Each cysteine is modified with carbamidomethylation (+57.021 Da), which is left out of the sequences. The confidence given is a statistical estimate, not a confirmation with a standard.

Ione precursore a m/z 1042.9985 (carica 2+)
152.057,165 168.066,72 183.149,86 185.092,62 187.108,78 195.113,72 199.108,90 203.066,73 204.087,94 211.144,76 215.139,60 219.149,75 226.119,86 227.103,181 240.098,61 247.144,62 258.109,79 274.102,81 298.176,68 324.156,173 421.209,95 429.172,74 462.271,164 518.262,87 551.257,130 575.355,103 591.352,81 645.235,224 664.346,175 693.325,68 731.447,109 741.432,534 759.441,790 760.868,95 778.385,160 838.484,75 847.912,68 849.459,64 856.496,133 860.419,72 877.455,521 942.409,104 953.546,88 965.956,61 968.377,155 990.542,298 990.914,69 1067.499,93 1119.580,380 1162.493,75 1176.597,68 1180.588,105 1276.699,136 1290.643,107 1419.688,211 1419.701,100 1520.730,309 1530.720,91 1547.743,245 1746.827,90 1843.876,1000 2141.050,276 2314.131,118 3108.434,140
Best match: LGEHNINVLEGNEQFVDSA - 0.99
Mods: none | Elemental formula: C89H137N25O33 | Theoretical neutral mass: 2083.9811 Da | Intensity explained: 28% | Bond coverage: 11 of 18 | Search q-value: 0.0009 | Protein match: Anionic trypsin-2 (Prss2, P07146) | Taxon: Mus musculus | Neutral mass: 2083.982 Da | Specificity: one end was not made by the enzyme
Ion assignments:
152.057,165 [unknown] 168.066,72 [unknown] 183.149,86 [unknown] 185.092,62 [unknown] 187.108,78 [unknown] 195.113,72 [unknown] 199.108,90 [unknown] 203.066,73 [unknown] 204.087,94 [unknown] 211.144,76 [unknown] 215.139,60 [unknown] 219.149,75 [unknown] 226.119,86 [unknown] 227.103,181 [unknown] 240.098,61 [unknown] 247.144,62 [unknown] 258.109,79 [unknown] 274.102,81 [y3-H2O] 298.176,68 [unknown] 324.156,173 [unknown] 421.209,95 [unknown] 429.172,74 [internal GNEQ] 462.271,164 [unknown] 518.262,87 [unknown] 551.257,130 [b5] 575.355,103 [unknown] 591.352,81 [unknown] 645.235,224 [unknown] 664.346,175 [b6] 693.325,68 [unknown] 731.447,109 [unknown] 741.432,534 [unknown] 759.441,790 [unknown] 760.868,95 [unknown] 778.385,160 [b7] 838.484,75 [unknown] 847.912,68 [b15++] 849.459,64 [a8] 856.496,133 [unknown] 860.419,72 [b8-NH3] 877.455,521 [b8] 942.409,104 [unknown] 953.546,88 [unknown] 965.956,61 [unknown] 968.377,155 [unknown] 990.542,298 [b9] 990.914,69 [unknown] 1067.499,93 [unknown] 1119.580,380 [b10] 1162.493,75 [unknown] 1176.597,68 [b11] 1180.588,105 [unknown] 1276.699,136 [unknown] 1290.643,107 [b12] 1419.688,211 [b13] 1419.701,100 [unknown] 1520.730,309 [unknown] 1530.720,91 [b14-NH3] 1547.743,245 [b14] 1746.827,90 [unknown] 1843.876,1000 [unknown] 2141.050,276 [unknown] 2314.131,118 [unknown] 3108.434,140 [unknown]

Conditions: Sample source (organism): Mus musculus. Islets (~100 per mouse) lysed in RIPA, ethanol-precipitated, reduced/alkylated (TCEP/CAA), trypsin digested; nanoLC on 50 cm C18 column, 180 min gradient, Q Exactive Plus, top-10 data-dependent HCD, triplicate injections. Sample details: strain: NOD; material: pancreatic islets. The proteins had been digested by trypsin. Fragment peaks have been charge-reduced to 1+ wherever their charge could be determined.